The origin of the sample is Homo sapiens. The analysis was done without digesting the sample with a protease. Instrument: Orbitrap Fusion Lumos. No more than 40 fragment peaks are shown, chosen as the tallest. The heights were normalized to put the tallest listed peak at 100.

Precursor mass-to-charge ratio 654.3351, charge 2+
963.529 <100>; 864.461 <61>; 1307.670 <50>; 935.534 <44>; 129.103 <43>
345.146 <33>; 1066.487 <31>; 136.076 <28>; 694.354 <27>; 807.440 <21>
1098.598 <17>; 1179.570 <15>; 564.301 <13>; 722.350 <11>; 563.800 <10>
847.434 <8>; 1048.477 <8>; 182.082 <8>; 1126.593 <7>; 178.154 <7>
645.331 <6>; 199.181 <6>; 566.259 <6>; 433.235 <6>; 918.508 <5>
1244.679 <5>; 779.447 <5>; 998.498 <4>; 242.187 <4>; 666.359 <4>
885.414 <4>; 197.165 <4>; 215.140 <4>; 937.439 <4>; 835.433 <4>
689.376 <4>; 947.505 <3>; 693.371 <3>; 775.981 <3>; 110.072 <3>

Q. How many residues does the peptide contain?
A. Number of residues: 11.

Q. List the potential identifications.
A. KIEEGHIGVYY [0.99]

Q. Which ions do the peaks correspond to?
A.
| m/z | ion |
|---|---|
| 963.529 | b9 |
| 864.461 | b8 |
| 1307.670 | precursor |
| 935.534 | a9 |
| 345.146 | y2 |
| 1066.487 | y9 |
| 136.076 | imm Y |
| 694.354 | b6 |
| 807.440 | b7 |
| 1098.598 | a10 |
| 1179.570 | y10 |
| 564.301 | b10++ isotope |
| 563.800 | b10++ |
| 847.434 | b8-NH3 |
| 1048.477 | y9-H2O |
| 182.082 | y1 |
| 1126.593 | b10 |
| 645.331 | precursor-H2O++ |
| 779.447 | a7 |
| 242.187 | b2 |
| 666.359 | a6 |
| 937.439 | y8 |
| 110.072 | imm H |

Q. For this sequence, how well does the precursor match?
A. A theoretical m/z of 654.3352 puts the error at -0.1 ppm.

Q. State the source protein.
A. Erlin-2 (ERLIN2, O94905), residues 25 to 35.

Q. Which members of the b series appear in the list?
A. b2, b6, b7, b8, b9 and b10.